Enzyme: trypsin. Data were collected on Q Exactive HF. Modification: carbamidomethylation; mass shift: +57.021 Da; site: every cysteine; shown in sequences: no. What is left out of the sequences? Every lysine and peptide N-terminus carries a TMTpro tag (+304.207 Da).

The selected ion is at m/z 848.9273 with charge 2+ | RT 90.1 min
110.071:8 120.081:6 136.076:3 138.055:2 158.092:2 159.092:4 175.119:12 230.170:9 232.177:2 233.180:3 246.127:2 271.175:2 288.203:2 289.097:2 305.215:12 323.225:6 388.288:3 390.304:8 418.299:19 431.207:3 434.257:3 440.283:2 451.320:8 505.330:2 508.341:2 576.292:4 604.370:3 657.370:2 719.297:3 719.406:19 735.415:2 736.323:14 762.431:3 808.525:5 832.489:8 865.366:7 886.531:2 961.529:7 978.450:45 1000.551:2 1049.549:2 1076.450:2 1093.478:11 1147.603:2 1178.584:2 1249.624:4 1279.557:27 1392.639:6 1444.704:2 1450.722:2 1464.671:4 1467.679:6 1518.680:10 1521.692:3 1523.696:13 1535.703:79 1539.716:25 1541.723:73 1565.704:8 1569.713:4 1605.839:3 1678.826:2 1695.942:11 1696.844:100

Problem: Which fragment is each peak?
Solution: 175.119 y1 +R, 288.203 y2 +L, 576.292 y5 +GAC, 736.323 y6 +C, 865.366 y7 +E, 978.450 y8 +I, 1093.478 y9 +D, 1279.557 y10 +W, 418.299 b1 +L, 719.406 b3 +WD, 832.489 b4 +I, 961.529 b5 +E, 1178.584 b7 +CG, 1249.624 b8 +A, 158.092 y1-NH3, 271.175 y2-NH3, 431.207 y3-NH3, 719.297 y6-NH3, 1076.450 y9-NH3, 390.304 a1, 1696.844 precursor, 289.097 internal CGA, 159.092 imm. W, 305.215 tag ion

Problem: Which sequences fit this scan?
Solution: LWDIECGACLR [99%]

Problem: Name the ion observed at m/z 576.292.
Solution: m/z 576.292 is y5: the last 5 residues (GACLR), charge 1+.

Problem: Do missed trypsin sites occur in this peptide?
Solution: None were missed.

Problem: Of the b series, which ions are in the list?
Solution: b1, b3, b4, b5, b7 and b8.

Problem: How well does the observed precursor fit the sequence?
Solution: The m/z calculates to 848.9271, so the error is +0.2 ppm.